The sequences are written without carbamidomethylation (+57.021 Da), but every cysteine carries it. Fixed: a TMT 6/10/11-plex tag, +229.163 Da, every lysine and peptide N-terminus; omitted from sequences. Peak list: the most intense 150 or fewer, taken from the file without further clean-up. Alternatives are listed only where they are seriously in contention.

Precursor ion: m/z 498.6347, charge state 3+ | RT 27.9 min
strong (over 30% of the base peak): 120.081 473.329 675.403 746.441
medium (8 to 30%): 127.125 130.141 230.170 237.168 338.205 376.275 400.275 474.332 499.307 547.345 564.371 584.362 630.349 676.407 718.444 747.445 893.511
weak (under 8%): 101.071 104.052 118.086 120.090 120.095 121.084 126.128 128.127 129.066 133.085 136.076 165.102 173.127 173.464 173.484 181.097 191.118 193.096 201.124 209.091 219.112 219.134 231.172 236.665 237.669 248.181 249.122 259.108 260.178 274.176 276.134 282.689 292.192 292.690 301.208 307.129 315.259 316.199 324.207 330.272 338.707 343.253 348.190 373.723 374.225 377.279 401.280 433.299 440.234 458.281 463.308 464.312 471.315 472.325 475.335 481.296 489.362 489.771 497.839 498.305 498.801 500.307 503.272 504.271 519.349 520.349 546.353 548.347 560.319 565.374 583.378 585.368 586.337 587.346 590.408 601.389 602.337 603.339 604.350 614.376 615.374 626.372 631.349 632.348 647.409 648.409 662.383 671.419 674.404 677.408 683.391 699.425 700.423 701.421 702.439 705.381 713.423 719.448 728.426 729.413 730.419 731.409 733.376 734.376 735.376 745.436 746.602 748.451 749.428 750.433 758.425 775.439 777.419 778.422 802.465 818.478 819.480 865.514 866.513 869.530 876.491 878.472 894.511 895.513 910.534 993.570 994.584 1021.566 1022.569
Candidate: LGFQAFQPK
ID confidence: 99%
Close rivals: -
PTMs: only the fixed ones
Calculated mass: 1492.8808 Da
Precursor mass error: +1.0 ppm
Matched intensity: 71%
Bonds covered: 8 of 8
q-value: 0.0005
Ion assignments: 101.07 = Q immonium | 120.08 = F immonium | 121.08 = F immonium M+1 | 126.13 = reporter | 127.13 = reporter | 128.13 = reporter | 130.14 = reporter | 191.12 = internal AF-CO | 219.11 = internal AF | 230.17 = intact tag | 231.17 = intact tag M+1 | 237.17 = y2++ | 237.67 = y2++ M+1 | 276.13 = internal FQ | 315.26 = a1 | 343.25 = b1 | 376.28 = y1 | 377.28 = y1 M+1 | 400.28 = b2 | 401.28 = b2 M+1 | 473.33 = y2 | 474.33 = y2 M+1 | 475.34 = y2 M+2 | 519.35 = a3 | 520.35 = a3 M+1 | 547.35 = b3 | 548.35 = b3 M+1 | 583.38 = y3-H2O | 584.36 = y3-NH3 | 585.37 = y3-NH3 M+1 | 601.39 = y3 | 647.41 = a4 | 648.41 = a4 M+1 | 675.40 = b4 | 676.41 = b4 M+1 | 677.41 = b4 M+2 | 718.44 = a5 | 719.45 = a5 M+1 | 728.43 = b5-H2O | 729.41 = b5-NH3 | 730.42 = b5-NH3 M+1 | 746.44 = b5 | 747.45 = p++ | 802.47 = y5-NH3 | 865.51 = a6 | 866.51 = a6 M+1 | 876.49 = b6-NH3 | 893.51 = b6 | 894.51 = b6 M+1 | 895.51 = b6 M+2 | 993.57 = a7 | 1021.57 = b7 | 1022.57 = b7 M+1
Probable co-eluting peptide: QLDLLGYSK [z=3] - 463.31 = y2 | 471.32 = b2 | 586.34 = b3 | 626.37 = y3 | 683.39 = y4 | 699.43 = b4 | 869.53 = b6

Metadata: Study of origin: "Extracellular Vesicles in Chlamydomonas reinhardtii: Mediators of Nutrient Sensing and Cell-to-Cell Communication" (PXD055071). Sample species: Chlamydomonas reinhardtii. Conditions of this sample: material: extracellular vesicles from culture medium. Proteins were proteolysed with trypsin. Tandem mass spectra were obtained on Orbitrap Fusion by means of HCD fragmentation.